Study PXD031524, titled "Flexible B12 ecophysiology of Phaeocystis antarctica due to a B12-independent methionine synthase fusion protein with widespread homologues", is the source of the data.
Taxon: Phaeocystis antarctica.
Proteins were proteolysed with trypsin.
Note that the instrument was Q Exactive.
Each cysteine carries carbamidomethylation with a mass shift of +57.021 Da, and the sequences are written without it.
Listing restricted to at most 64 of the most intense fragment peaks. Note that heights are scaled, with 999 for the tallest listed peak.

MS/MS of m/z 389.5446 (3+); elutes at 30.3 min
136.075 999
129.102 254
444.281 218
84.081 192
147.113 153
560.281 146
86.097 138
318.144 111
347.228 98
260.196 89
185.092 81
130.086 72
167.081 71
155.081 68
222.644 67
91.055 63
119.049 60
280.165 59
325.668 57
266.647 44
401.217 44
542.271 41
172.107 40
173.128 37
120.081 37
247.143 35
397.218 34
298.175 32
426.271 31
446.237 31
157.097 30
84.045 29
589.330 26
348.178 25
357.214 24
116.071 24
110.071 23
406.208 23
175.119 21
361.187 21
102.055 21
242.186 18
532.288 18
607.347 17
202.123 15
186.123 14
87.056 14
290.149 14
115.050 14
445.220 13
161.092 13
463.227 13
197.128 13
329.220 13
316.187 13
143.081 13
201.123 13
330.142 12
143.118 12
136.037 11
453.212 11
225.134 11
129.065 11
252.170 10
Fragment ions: immonium K-NH3 84.081, immonium L/I 86.097, a2+ 87.056, b2+ 115.050, y1-H2O+ 129.102, y1-NH3+ 130.086, immonium Y 136.075, y1+ 147.113, PG internal 155.081, PS-CO internal 157.097, PS-H2O internal 167.081, SL-CO internal 173.128, PS internal 185.092, GK internal 186.123, SL internal 201.123, y4++ 222.644, b3-H2O+ 225.134, y2-H2O+ 242.186, y2+ 260.196, PSL-H2O internal 280.165, PSL internal 298.175, PGY internal 318.144, y3-H2O+ 329.220, y3+ 347.228, b5+ 397.218, y4-H2O+ 426.271, y4+ 444.281, KPGY internal 446.237, a6+ 532.288, b6-H2O+ 542.271, b6+ 560.281, y5-H2O+ 589.330, y5+ 607.347
Candidate: GGKPGYYPSLK
Estimated confidence: 99%
Modifications: none
Calculated monoisotopic mass: 1165.6132 Da
Error: -1.0 ppm
Matched intensity: 81%
Backbone bonds with an ion: 7 of 10
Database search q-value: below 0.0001
Stretches of unproven order: K3-G5